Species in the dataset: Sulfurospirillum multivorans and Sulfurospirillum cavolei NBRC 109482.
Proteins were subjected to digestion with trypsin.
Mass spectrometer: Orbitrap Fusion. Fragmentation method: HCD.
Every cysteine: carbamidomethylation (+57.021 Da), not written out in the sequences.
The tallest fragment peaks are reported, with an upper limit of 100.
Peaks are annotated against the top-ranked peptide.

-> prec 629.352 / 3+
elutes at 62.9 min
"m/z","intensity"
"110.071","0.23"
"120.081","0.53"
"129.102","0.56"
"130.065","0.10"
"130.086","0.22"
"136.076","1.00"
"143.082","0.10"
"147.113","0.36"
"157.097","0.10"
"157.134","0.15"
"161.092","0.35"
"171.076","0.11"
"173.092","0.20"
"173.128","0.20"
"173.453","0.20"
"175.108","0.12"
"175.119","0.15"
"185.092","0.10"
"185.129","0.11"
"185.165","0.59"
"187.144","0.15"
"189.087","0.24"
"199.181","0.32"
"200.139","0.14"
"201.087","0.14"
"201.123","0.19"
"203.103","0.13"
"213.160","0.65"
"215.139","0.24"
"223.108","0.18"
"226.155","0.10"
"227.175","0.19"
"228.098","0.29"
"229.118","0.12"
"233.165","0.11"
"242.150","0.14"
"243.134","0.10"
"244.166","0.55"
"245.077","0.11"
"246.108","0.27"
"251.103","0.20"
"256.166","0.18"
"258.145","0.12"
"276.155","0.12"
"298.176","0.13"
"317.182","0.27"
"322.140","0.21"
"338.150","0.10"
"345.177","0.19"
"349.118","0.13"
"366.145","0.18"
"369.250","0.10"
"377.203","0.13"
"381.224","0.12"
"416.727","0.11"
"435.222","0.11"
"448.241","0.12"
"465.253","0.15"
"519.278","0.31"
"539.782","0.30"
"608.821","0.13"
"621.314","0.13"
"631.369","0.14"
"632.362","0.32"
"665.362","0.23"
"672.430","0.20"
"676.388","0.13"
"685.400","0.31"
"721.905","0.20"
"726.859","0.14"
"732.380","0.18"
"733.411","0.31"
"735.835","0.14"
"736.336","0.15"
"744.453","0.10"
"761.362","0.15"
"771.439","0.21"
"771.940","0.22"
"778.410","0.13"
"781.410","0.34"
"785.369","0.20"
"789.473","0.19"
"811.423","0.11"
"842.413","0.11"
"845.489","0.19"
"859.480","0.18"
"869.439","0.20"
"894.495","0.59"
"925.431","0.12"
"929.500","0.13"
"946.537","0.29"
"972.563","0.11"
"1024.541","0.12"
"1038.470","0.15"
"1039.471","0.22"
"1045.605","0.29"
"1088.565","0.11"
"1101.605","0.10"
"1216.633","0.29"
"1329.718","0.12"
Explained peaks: y1 +K = 147.113; y2 +P = 244.166; y3 +H = 381.224; y5 +HL = 631.369; y6 +L = 744.453; y7 +D = 859.480; y8 +I = 972.563; y9 +E = 1101.605; y10 +D = 1216.633; y10++ = 608.821; y11 +I = 1329.718; y11++ = 665.362; y12++ +L = 721.905; y13++ +V = 771.439; b2 +TS = 189.087; b3 +G = 246.108; b4 +V = 345.177; y1-H2O = 129.102; y1-NH3 = 130.086; y2-H2O = 226.155; b2-H2O = 171.076; b3-H2O = 228.098; a2 = 161.092; a4 = 317.182; GVV internal = 256.166; GVVL internal = 369.250; immonium H = 110.071; y13++ isotope = 771.940
Proposed peptides:
#1 TSGVVLIDEIDLHLHPK, 99%
Modifications: none
Backbone bonds with an ion: 14 of 16
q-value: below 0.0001
From protein: ATP binding protein (SMUL_2548, A0AA86AMX1)
Organism: Sulfurospirillum multivorans